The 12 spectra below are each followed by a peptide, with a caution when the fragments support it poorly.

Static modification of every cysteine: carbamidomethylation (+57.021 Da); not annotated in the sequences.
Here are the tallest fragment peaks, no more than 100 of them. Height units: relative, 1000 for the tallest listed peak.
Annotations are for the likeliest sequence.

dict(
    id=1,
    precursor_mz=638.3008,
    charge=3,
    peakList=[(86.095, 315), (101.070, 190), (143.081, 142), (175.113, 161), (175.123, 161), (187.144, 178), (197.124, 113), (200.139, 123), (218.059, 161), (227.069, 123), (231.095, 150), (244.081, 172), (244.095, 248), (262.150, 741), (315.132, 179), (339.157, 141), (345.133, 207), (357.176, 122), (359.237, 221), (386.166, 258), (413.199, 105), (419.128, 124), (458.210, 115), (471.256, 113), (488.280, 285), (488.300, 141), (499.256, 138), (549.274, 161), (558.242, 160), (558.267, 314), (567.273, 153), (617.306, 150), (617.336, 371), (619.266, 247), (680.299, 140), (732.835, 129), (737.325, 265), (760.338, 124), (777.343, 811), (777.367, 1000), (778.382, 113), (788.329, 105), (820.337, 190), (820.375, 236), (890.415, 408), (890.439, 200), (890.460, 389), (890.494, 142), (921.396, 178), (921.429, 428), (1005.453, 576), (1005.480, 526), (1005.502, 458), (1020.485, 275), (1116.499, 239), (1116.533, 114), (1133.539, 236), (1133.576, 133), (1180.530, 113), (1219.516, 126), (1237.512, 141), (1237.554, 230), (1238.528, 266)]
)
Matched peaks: no ion series assigned
Candidate: no peptide assigned
Measured neutral mass: 1911.881 Da

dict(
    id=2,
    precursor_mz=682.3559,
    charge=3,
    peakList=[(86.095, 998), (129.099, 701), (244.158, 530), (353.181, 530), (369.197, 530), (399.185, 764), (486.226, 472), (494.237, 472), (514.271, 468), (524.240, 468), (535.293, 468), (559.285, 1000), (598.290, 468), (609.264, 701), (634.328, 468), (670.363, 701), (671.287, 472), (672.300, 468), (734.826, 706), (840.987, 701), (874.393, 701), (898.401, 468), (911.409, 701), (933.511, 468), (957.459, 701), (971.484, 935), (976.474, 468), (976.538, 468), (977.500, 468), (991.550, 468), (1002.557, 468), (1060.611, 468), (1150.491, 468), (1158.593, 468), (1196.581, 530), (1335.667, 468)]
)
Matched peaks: no ion series assigned
Candidate: unknown
Measured neutral mass: 2044.046 Da

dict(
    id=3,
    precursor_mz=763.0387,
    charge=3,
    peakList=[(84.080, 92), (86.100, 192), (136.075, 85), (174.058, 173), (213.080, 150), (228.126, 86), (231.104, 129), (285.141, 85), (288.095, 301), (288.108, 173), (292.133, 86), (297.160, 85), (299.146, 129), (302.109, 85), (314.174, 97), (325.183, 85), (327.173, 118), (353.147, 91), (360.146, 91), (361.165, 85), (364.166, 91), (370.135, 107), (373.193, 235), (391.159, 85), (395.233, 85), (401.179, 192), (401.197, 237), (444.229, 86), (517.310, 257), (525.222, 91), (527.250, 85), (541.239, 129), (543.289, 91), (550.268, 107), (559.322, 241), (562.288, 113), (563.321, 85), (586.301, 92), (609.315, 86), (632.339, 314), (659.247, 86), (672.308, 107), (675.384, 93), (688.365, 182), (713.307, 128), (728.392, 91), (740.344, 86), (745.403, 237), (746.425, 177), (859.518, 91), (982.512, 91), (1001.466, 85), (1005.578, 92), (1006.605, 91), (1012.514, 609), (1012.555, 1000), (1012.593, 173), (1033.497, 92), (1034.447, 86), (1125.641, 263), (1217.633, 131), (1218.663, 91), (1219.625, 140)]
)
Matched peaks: no ion series assigned
Candidate: unidentified
Measured neutral mass: 2286.094 Da

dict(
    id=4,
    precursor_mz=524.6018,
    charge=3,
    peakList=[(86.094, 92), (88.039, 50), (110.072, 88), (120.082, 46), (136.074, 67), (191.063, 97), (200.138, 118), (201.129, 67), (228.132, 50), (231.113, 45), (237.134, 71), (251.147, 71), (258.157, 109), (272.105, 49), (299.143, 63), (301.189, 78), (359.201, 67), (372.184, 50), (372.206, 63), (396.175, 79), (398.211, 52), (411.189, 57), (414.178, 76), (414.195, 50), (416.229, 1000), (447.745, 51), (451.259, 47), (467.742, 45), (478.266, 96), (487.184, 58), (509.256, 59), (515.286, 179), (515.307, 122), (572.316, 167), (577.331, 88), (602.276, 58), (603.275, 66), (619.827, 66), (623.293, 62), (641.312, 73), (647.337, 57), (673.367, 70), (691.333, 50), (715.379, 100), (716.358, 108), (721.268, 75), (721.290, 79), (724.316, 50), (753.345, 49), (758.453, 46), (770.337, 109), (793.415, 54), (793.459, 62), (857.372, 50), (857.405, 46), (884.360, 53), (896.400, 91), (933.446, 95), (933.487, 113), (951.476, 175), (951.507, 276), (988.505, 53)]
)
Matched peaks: no ion series assigned
Candidate: not identified
Measured neutral mass: 1570.784 Da

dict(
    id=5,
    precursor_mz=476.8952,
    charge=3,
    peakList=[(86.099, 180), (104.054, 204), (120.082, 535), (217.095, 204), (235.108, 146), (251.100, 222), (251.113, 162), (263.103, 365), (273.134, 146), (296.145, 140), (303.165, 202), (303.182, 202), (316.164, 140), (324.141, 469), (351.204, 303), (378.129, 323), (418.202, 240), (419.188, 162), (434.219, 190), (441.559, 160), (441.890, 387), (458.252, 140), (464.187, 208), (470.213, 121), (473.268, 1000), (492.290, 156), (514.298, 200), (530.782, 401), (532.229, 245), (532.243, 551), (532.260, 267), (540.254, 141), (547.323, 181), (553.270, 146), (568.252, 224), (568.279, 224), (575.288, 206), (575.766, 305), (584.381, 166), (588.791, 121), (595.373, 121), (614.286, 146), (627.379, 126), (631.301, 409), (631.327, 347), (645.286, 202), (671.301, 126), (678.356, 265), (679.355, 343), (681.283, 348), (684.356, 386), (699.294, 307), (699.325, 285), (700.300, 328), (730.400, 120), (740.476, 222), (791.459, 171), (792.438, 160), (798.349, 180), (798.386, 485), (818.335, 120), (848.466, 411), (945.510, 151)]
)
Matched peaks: y(3) +AGR = 303.182 | y(4) +D = 418.202 | y(5) +N = 532.243 | y(6) +V = 631.327 | y(6) 2+ = 316.164 | y(10) 2+ = 553.270 | b(2) +HW = 324.141 | b(5) +PFM = 699.294 | b(6) +V = 798.386 | y(6)-NH3 = 614.286 | b(5)-H2O = 681.283 | a(2) = 296.145 | imm(M) = 104.054 | imm(F) = 120.082
Candidate: HWPFMVVNDAGR (45%) or AYSPTCSPTLGFK (10%)
The fragments do not clearly separate these candidates.
Measured neutral mass: 1427.664 Da

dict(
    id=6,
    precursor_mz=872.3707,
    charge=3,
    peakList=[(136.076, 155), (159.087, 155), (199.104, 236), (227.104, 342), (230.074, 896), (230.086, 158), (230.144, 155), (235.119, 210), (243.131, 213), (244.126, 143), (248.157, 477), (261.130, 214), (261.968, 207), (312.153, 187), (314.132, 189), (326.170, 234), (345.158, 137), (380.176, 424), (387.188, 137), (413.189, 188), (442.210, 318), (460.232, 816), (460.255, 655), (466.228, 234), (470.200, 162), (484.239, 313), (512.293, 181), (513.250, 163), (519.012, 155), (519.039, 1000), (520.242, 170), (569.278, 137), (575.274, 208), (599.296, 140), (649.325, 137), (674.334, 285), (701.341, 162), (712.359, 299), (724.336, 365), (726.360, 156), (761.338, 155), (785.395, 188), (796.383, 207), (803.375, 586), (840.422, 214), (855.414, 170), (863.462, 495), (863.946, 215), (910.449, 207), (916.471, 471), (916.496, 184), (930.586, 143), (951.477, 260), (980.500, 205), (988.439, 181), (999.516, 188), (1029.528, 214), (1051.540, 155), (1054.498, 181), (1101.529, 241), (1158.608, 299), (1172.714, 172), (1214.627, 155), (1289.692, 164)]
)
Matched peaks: no ion series assigned
Candidate: unknown
Measured neutral mass: 2614.090 Da

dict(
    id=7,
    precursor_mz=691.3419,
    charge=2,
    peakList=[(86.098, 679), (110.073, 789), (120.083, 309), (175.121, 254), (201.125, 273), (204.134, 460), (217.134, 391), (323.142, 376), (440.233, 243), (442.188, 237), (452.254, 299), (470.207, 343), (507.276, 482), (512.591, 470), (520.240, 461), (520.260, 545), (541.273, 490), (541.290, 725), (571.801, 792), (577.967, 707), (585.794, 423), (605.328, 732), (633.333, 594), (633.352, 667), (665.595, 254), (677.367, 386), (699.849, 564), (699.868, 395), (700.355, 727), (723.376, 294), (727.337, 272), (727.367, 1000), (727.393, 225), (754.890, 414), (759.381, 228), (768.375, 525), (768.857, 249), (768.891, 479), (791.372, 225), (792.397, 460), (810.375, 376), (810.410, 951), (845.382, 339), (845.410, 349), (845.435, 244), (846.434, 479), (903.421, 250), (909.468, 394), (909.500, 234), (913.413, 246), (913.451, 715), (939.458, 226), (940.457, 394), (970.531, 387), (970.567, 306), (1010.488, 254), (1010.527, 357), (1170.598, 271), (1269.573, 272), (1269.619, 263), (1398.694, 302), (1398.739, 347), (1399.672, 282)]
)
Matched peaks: no ion series assigned
Candidate: unknown
Measured neutral mass: 1380.669 Da

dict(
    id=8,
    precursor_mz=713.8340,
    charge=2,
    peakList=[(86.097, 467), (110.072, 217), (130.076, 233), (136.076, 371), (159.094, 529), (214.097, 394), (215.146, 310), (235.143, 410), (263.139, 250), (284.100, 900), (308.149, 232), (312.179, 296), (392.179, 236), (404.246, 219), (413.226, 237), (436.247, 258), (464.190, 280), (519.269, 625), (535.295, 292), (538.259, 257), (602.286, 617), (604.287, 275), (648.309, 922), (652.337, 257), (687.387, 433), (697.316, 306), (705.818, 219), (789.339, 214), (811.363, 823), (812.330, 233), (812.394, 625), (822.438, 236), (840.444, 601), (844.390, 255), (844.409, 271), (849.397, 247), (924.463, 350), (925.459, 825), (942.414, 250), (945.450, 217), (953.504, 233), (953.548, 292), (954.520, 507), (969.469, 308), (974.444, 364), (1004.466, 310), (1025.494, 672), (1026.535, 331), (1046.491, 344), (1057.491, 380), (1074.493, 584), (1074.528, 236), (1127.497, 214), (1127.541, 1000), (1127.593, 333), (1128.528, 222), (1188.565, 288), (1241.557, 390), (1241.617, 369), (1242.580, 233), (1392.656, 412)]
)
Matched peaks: y(4) = 519.269 | y(5) +E = 648.309 | y(6) +Y = 811.363 | y(7) +L = 924.463 | y(8) +T = 1025.494 | b(2)-NH3 = 284.100 | imm(L/I) = 86.097 | imm(Y) = 136.076 | imm(W) = 159.094
Candidate: WNTTLYEGTWR (90%)
Matched intensity: 24%
Species: Homo sapiens
Measured neutral mass: 1425.653 Da

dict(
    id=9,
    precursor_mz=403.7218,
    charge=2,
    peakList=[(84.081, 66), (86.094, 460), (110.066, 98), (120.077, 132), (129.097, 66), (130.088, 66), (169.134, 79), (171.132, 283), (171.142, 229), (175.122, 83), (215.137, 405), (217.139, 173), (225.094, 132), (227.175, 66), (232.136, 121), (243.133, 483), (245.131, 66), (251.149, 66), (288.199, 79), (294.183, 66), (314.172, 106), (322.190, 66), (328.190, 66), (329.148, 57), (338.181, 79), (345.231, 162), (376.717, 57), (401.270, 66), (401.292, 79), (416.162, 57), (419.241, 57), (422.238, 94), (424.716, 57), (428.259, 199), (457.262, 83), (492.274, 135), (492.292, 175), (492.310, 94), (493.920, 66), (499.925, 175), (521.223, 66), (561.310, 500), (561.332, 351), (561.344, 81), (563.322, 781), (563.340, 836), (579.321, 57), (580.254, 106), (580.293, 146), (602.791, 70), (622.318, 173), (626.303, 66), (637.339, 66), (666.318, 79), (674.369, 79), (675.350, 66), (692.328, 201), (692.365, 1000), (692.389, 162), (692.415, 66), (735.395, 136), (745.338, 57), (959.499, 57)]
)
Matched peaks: no ion series assigned
Candidate: none found
Measured neutral mass: 805.429 Da

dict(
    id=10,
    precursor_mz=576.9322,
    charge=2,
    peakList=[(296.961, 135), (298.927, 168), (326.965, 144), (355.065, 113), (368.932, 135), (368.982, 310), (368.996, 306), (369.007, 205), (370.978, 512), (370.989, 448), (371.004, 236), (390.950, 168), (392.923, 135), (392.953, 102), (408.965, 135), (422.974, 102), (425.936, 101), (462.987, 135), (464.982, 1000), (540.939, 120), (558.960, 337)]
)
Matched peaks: no ion series assigned
Candidate: no reliable match
Measured neutral mass: 1151.850 Da

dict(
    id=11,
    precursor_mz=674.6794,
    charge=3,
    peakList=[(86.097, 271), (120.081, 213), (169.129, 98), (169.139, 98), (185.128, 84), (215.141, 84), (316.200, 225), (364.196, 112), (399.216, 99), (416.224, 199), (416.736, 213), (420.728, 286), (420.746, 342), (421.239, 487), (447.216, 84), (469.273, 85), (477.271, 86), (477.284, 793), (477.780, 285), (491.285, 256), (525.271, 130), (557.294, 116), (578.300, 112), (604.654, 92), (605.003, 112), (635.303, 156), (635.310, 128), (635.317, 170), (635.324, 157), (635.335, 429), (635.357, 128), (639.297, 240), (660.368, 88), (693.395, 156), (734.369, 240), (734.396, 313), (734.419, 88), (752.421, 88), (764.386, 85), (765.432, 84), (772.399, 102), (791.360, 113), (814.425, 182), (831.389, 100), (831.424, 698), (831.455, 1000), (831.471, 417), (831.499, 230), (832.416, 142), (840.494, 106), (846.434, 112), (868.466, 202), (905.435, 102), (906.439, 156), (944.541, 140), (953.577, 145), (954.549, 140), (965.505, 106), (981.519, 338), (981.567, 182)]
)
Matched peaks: no ion series assigned
Candidate: unidentified
Measured neutral mass: 2021.016 Da

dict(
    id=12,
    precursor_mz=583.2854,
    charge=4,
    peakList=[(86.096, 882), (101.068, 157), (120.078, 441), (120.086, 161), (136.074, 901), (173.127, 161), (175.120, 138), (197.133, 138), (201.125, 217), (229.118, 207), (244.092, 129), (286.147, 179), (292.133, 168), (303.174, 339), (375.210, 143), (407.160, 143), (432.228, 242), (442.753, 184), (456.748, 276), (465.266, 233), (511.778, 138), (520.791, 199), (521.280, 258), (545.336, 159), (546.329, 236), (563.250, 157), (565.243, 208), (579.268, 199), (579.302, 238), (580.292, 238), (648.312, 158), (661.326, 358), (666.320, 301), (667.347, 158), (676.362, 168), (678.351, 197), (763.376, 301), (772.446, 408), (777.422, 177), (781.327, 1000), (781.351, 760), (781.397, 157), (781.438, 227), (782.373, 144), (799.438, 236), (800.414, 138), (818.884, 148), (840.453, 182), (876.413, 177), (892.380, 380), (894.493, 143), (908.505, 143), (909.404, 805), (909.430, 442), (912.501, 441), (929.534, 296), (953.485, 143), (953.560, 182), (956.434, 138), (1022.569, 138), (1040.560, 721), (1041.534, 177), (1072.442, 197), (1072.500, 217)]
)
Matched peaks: y(1) +R = 175.120 | y(2) +Q = 303.174 | y(3) +E = 432.228 | y(4) +M = 563.250 | y(10) 2+ = 661.326 | y(12) 2+ +GF = 763.376 | b(6) = 676.362 | y(2)-NH3 = 286.147 | y(13)-H2O 2+ = 818.884 | imm(L/I) = 86.096 | imm(Y) = 136.074
Candidate: FLCGVVEGFYGRPWVMEQR (40%)
Measured neutral mass: 2329.112 Da

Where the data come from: The biological source of the sample is Homo sapiens. Shotgun proteome profiling of a human induced pluripotent stem cell line using a long monolithic silica C18 column without prefractionation. Replicate injections were measured to build a protein database; no experimental comparison is designed. Digest: trypsin. Tandem mass spectra were obtained on TripleTOF 5600.